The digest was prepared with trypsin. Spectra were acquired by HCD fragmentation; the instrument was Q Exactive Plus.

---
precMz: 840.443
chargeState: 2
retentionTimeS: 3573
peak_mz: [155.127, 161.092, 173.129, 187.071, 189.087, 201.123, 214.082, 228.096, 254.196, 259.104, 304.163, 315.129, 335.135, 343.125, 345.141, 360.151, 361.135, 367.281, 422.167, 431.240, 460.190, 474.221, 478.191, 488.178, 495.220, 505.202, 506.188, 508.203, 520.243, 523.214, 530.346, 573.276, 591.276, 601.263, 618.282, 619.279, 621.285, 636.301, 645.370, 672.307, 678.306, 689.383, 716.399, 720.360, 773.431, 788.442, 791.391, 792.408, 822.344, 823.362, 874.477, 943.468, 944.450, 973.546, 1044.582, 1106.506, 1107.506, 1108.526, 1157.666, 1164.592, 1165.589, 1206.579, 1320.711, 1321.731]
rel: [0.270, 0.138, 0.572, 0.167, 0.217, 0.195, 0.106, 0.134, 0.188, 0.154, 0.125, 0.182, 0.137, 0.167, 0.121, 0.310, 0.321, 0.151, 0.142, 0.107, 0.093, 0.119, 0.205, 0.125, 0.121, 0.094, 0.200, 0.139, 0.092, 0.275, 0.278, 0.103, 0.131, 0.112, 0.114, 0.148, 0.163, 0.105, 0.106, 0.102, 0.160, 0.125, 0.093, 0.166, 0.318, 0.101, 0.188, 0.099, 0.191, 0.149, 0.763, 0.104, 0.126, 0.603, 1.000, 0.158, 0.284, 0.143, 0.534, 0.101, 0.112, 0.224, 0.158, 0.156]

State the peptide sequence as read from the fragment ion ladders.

Precursor: m/z 840.443; charge: 2+; neutral mass: 1678.871 Da.

y ladder (C-terminus first), start = water + proton (19.018):
y1 155.127: +136.109 = K(+8.01)
y2 254.196: +99.069 = V
y3 367.281: +113.085 = L/I
y4 530.346: +163.065 = Y
y5 645.370: +115.024 = D
y? 773.431: +128.061 = perhaps Q, or A + G (order unknown)
y? 874.477: +101.046 = T
y? 973.546: +99.069 = V
y? 1044.582: +71.036 = A
y? 1157.666: +113.084 = L/I
Final y -> MH+: 522.21 = a gap of unknown composition

The b ions, taken from the N-terminus, build up from a proton (1.007):
b2 189.087: +188.080 = perhaps G + M, or S + T (order unknown)
b4 360.151: +171.064 = perhaps G + N (order unknown)
b5 523.214: +163.063 = Y
b6 636.301: +113.087 = L/I

These steps get as far as <188.080><171.064>YLAVT<128.061>DYLVK[Label:13C(6)15N(2)], leaving the gaps open. L stands for leucine or isoleucine, which have the same mass.

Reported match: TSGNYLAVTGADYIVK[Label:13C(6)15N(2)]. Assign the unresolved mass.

TS weighs 188.080, for the gap of 188.080.
GN weighs 171.064, for the gap of 171.064.
GA weighs 128.059, for the gap of 128.061.
The peptide's calculated mass is 1678.866 Da.

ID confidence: almost certain
Peak identities: 155.127 = y1, 161.092 = a2, 173.129 = int. VT-CO, 187.071 = int. AD, 189.087 = b2, 201.123 = int. VT, 228.096 = b3-H2O, 254.196 = y2, 259.104 = int. SGN, 335.135 = int. GNY, 343.125 = b4-NH3, 345.141 = int. TGAD, 360.151 = b4, 367.281 = y3, 422.167 = int. SGNY, 495.220 = a5, 505.202 = b5-H2O, 506.188 = b5-NH3, 523.214 = b5, 530.346 = y4, 636.301 = b6, 645.370 = y5, 773.431 = y7, 874.477 = y8, 973.546 = y9, 1044.582 = y10, 1157.666 = y11